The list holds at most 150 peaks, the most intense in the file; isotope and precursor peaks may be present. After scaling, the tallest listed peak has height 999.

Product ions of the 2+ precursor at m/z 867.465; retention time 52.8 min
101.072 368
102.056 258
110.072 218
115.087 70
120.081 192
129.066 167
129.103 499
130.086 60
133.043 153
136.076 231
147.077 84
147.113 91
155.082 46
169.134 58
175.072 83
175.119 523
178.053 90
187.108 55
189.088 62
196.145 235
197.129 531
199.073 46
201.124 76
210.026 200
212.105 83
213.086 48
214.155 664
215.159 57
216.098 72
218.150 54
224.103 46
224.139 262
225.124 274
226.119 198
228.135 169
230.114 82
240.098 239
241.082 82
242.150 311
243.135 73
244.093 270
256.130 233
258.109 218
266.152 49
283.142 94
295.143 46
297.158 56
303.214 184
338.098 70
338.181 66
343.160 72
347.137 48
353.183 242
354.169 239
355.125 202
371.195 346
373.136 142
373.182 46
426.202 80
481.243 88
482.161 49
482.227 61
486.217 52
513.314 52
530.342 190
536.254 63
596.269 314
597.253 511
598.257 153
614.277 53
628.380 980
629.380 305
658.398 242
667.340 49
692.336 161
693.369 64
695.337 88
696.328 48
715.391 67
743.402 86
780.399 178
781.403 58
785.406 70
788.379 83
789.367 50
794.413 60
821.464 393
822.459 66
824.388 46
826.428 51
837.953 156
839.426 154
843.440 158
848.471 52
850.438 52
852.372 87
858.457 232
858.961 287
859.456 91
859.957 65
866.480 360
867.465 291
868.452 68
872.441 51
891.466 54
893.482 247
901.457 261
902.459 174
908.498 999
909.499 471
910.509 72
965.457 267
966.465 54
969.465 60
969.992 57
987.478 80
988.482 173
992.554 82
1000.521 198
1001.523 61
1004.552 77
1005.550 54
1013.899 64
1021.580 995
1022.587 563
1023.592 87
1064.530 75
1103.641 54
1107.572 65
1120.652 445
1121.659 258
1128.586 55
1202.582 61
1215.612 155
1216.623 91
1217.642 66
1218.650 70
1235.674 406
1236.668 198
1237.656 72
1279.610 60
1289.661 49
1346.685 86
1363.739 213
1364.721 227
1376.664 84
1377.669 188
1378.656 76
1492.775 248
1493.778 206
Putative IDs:
* QLEQDVLSYQNLRK - 99%
Modified residues: none; Theoretical neutral mass: 1732.9108 Da; Intensity explained: 57%; Protein match: CDK5 regulatory subunit-associated protein 2 (CDK5RAP2, Q96SN8); Position in protein: 593-606; Organism: Homo sapiens
Peak labels: a1 (101.072), imm. E (102.056), y1-18 (129.103), y1-17 (130.086), imm. Y (136.076), y1 (147.113), int. LS (201.124), a2 (214.155), a2 iso1 (215.159), int. QD-28 (216.098), b2-18 (224.139), b2-17 (225.124), int. NL (228.135), int. EQ-28 (230.114), int. EQ-18 (240.098), b2 (242.150), int. LE (243.135), int. QD (244.093), int. EQ (258.109), y2 (303.214), int. QDV (343.160), b3-18 (353.183), b3-17 (354.169), int. EQD-18 (355.125), b3 (371.195), int. EQD (373.136), b4-18 (481.243), b4-17 (482.227), int. LEQD (486.217), y4-17 (513.314), y4 (530.342), b5-18 (596.269), b5-17 (597.253), b5-17 iso1 (598.257), b5 (614.277), y5 (658.398), b6-18 (695.337), b6-17 (696.328), b13-18^2 (785.406), b13^2 (794.413), y6 (821.464), b7 (826.428), p-18^2 (858.457), p-17^2 (858.961), p-17^2 iso1 (859.456), p-17^2 iso2 (859.957), p^2 (867.465), y7-17 (891.466), y7 (908.498), y7 iso1 (909.499), y7 iso2 (910.509), y8-17 (1004.552), y8-17 iso1 (1005.550), y8 (1021.580), y8 iso1 (1022.587), y8 iso2 (1023.592), y9 (1120.652), y9 iso1 (1121.659), y10-17 (1218.650), y10 (1235.674), y10 iso1 (1236.668), y11 (1363.739), y12 (1492.775), y12 iso1 (1493.778)

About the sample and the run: The material is from Homo sapiens. Sample details: material: purified centrosomes; extract: centrosome fraction; method: nanoLC-MS/MS, Q Exactive. Protease for the digest: trypsin. Fragmentation used: HCD.